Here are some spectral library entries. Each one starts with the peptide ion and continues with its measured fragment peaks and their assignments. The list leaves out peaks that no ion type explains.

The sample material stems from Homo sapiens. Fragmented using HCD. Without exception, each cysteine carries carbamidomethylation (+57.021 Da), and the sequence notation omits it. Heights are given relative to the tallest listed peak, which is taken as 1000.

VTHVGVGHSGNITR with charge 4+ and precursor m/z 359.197
110.072 = 655 imm H
112.087 = 26 imm R-NH3
129.103 = 101 internal VG-CO
157.098 = 48 internal VG
158.093 = 61 y1-NH3
167.094 = 289 internal GH-CO
173.129 = 50 a2
175.120 = 263 y1
195.089 = 635 internal GH
209.141 = 127 internal HV-CO
211.120 = 52 internal TH-CO
221.104 = 137 internal TH-H2O
225.099 = 27 internal HS
237.136 = 126 internal HV
239.115 = 932 internal TH
259.105 = 25 internal SGN
259.141 = 69 y2-NH3
264.110 = 53 internal GHS-H2O
276.169 = 388 y2
282.122 = 33 internal GHS
294.158 = 107 internal HVG
320.173 = 126 b3-H2O
338.184 = 325 b3
351.179 = 80 internal GVGH
383.704 = 95 y7-H2O++
389.253 = 95 y3
392.708 = 72 y7++
395.205 = 41 internal THVG
412.214 = 102 y8-H2O++
421.219 = 78 y8++
466.278 = 15 a5
470.752 = 38 y9++
486.269 = 41 y4-NH3
490.259 = 97 y10-H2O++
494.279 = 29 b5
499.265 = 149 y10++
503.296 = 132 y4
539.796 = 83 y11-H2O++
543.292 = 51 y5-NH3
548.800 = 160 y11++
560.318 = 495 y5
629.341 = 91 y6-H2O
630.329 = 109 b13++
647.350 = 1000 y6
766.395 = 15 y7-H2O
784.412 = 71 y7
823.419 = 47 y8-H2O
824.412 = 37 y8-NH3
841.431 = 155 y8
997.516 = 26 y10
Estimated probability: 99%

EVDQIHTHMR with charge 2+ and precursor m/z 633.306
110.071 = 135 imm H
175.119 = 334 y1
201.123 = 446 a2
211.107 = 85 b2-H2O
229.118 = 102 b2
239.113 = 33 internal HT
242.149 = 27 internal QI
244.093 = 250 internal DQ
306.159 = 158 y2
326.135 = 210 b3-H2O
332.160 = 35 y5-H2O++
341.165 = 66 y5++
343.160 = 162 internal VDQ
357.177 = 25 internal DQI
426.196 = 83 y3-NH3
443.218 = 196 y3
452.731 = 85 y7-H2O++
453.226 = 186 y7-NH3++
454.193 = 95 b4-H2O
461.735 = 80 y7++
472.202 = 188 b4
510.243 = 68 y8-H2O++
519.250 = 252 y8++
544.266 = 540 y4
567.280 = 27 b5-H2O
568.265 = 27 b5-NH3
568.780 = 26 y9++
569.281 = 30 y9++ isotope
585.282 = 77 b5
624.299 = 571 parent-H2O++
663.308 = 125 y5-H2O
681.324 = 1000 y5
704.335 = 58 b6-H2O
777.382 = 30 y6-NH3
794.405 = 361 y6
805.391 = 94 b7-H2O
922.460 = 140 y7
942.444 = 26 b8-H2O
1037.498 = 252 y8
1091.501 = 24 b9
Estimated probability: 99%

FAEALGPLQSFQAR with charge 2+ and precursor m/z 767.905
120.081 = 486 imm F
143.118 = 25 internal LG-CO
155.081 = 21 internal GP
157.134 = 34 internal AL-CO
171.112 = 28 internal LG
175.119 = 123 y1
185.129 = 33 internal AL
191.118 = 179 a2
200.103 = 21 internal QA
201.087 = 113 internal AE
211.144 = 20 internal PL
219.113 = 283 b2
242.150 = 27 internal LQ
246.157 = 22 y2
268.164 = 28 internal LGP
272.125 = 136 internal AEA
348.155 = 223 b3
374.216 = 23 y3
385.208 = 35 internal AEAL
391.199 = 24 a4
419.192 = 233 b4
473.758 = 28 y8++
502.267 = 35 y9++
504.281 = 83 a5
521.285 = 29 y4
532.277 = 32 b5
608.317 = 107 y5
736.372 = 111 y6
849.460 = 63 y7
946.509 = 472 y8
1003.531 = 1000 y9
1116.614 = 274 y10
1187.658 = 108 y11
Estimated probability: 99%

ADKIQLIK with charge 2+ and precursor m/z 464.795
129.102 = 1000 y1-H2O
130.086 = 443 y1-NH3
147.113 = 622 y1
159.076 = 138 a2
187.071 = 117 b2
199.181 = 36 internal LI-CO
214.155 = 45 internal IQ-CO
227.175 = 18 internal LI
242.150 = 293 internal IQ
242.185 = 41 y2-H2O
244.129 = 125 internal DK
260.197 = 237 y2
270.145 = 20 b5-NH3++
278.658 = 41 b5++
297.156 = 118 b3-H2O
315.166 = 81 b3
355.234 = 374 internal IQL
357.212 = 37 internal DKI
363.249 = 174 y6-NH3++
370.246 = 26 internal KIQ
371.763 = 356 y6++
373.281 = 173 y3
383.230 = 21 b7-NH3++
400.254 = 28 a4
410.240 = 167 b4-H2O
420.269 = 30 y7-H2O++
420.765 = 36 y7-NH3++
428.251 = 210 b4
429.278 = 275 y7++
455.788 = 68 parent-H2O++
468.318 = 48 internal IQLI
483.329 = 184 y4-H2O
484.315 = 168 y4-NH3
501.340 = 301 y4
538.298 = 48 b5-H2O
539.284 = 101 b5-NH3
556.309 = 201 b5
614.424 = 675 y5
641.401 = 57 a6
651.382 = 67 b6-H2O
652.371 = 92 b6-NH3
669.393 = 339 b6
742.519 = 272 y6
754.485 = 31 a7
764.465 = 22 b7-H2O
765.458 = 24 b7-NH3
782.478 = 71 b7
857.544 = 103 y7
Estimated probability: 99%

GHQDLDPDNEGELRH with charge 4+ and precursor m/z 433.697
156.077 = 358 y1
167.093 = 103 a2
169.061 = 31 internal EG-H2O
185.091 = 175 internal DP-CO
187.071 = 31 internal EG
195.088 = 498 b2
213.087 = 338 internal DP
213.135 = 118 y3++
229.119 = 71 internal DL
230.077 = 90 internal DN
244.093 = 89 internal QD
270.191 = 32 internal LR
276.133 = 61 b5++
305.136 = 32 b3-H2O
312.179 = 157 y2
323.146 = 182 b3
324.641 = 30 b6-H2O++
327.129 = 191 internal PDN
356.169 = 570 y9+++
361.681 = 68 y6-H2O++
381.152 = 75 internal HQD
419.195 = 35 y7-NH3++
420.161 = 66 b4-H2O
421.147 = 92 b4-NH3
425.263 = 357 y3
427.711 = 115 y7++
438.173 = 1000 b4
456.172 = 91 internal PDNE
476.218 = 61 y8-H2O++
476.715 = 90 y8-NH3++
485.222 = 261 y8++
523.263 = 128 a5
524.743 = 121 y9-H2O++
525.234 = 144 y9-NH3++
533.248 = 37 b5-H2O
533.749 = 949 y9++
551.257 = 448 b5
554.305 = 139 y4
591.265 = 65 y10++
611.326 = 614 y5
666.286 = 223 b6
722.362 = 67 y6-H2O
740.366 = 196 y6
854.410 = 386 y7
952.413 = 36 y8-NH3
969.435 = 286 y8
Estimated probability: 99%